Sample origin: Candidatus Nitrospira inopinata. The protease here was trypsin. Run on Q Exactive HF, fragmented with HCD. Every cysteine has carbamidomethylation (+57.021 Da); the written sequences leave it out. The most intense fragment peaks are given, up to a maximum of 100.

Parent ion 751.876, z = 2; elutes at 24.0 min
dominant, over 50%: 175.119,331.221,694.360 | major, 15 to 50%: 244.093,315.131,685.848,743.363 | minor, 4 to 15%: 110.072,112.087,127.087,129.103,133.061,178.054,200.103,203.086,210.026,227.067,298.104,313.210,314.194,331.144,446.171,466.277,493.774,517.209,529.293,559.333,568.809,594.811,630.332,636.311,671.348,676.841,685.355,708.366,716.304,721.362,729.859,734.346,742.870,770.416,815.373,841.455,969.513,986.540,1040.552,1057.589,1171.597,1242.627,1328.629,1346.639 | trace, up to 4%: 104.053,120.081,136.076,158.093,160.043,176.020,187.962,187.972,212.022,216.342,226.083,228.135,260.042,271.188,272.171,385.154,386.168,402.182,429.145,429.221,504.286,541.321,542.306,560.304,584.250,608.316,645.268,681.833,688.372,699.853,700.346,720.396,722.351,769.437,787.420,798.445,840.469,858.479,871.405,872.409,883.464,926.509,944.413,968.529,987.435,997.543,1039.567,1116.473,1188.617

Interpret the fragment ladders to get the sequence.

The neutral mass is 1501.737 Da for the 2+ precursor at m/z 751.876.

Start at 19.018 (water plus a proton) and follow the y series from the C-terminus:
y1 175.119: +156.101 = R
y2 331.221: +156.102 = R
y4 559.333: +228.112 = maybe D + L/I, or E + V, or M + P; order not shown
y5 688.372: +129.039 = E
y7 858.479: +170.107 = maybe A + V, or G + L/I; order not shown
y8 986.540: +128.061 = Q
y10 1188.617: +202.077 = maybe A + M, or D + S, or T + T; order not shown
Gap between the last y ion and the whole peptide (MH+): 314.13 = maybe Q + W; order not shown

In the b series, reading runs from the N-terminus and begins at a proton (1.007):
b2 244.093: +243.086 = maybe D + Q, or E + N, or G + W; order not shown
b3 315.131: +71.038 = A
b4 446.171: +131.040 = M
b5 517.209: +71.038 = A
b6 645.268: +128.059 = Q
b7 716.304: +71.036 = A
b8 815.373: +99.069 = V
b9 944.413: +129.040 = E
b 1328.629: +384.216 = a gap that this step does not resolve
From the last b ion up to MH+ less water: 156.11 = R

Partial sequence: <gap 243.086>AMAQAVE<gap 228.112>RR.

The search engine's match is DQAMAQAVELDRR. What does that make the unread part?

Gap 243.086 -> DQ (243.086)
Gap 228.112 -> LD (228.111)
Its calculated mass is 1501.731 Da, and the precursor gives 1501.737.

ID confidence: 99%
Ion assignments: 694.360 is y12^2+ | 331.221 is y2 | 175.119 is y1 | 315.131 is b3 | 244.093 is b2 | 685.848 is y12-NH3^2+ | 743.363 is parent-NH3^2+ | 685.355 is y12-H2O^2+ | 630.332 is y11^2+ | 313.210 is y2-H2O | 742.870 is parent-H2O^2+ | 1040.552 is y9-NH3 | 841.455 is y7-NH3 | 517.209 is b5 | 716.304 is b7 | 969.513 is y8-NH3 | 446.171 is b4 | 1171.597 is y10-NH3 | 671.348 is y5-NH3 | 314.194 is y2-NH3 | 112.087 is R-NH3 immonium | 529.293 is y9^2+ | 594.811 is y10^2+ | 559.333 is y4 | 1242.627 is y11-NH3 | 1328.629 is b12 | 770.416 is y6-NH3 | 815.373 is b8 | 200.103 is internal QA | 227.067 is b2-NH3 | 298.104 is b3-NH3 | 493.774 is y8^2+ | 986.540 is y8 | 331.144 is internal QAM | 203.086 is internal AM | 542.306 is y4-NH3 | 1188.617 is y10 | 541.321 is y4-H2O | 226.083 is b2-H2O | 645.268 is b6 | 402.182 is internal QAMA | 840.469 is y7-H2O | 1039.567 is y9-H2O | 688.372 is y5 | 429.221 is y3-NH3 | 968.529 is y8-H2O | 858.479 is y7 | 158.093 is y1-NH3 | 944.413 is b9 | 429.145 is b4-NH3 | 769.437 is y6-H2O | 104.053 is M immonium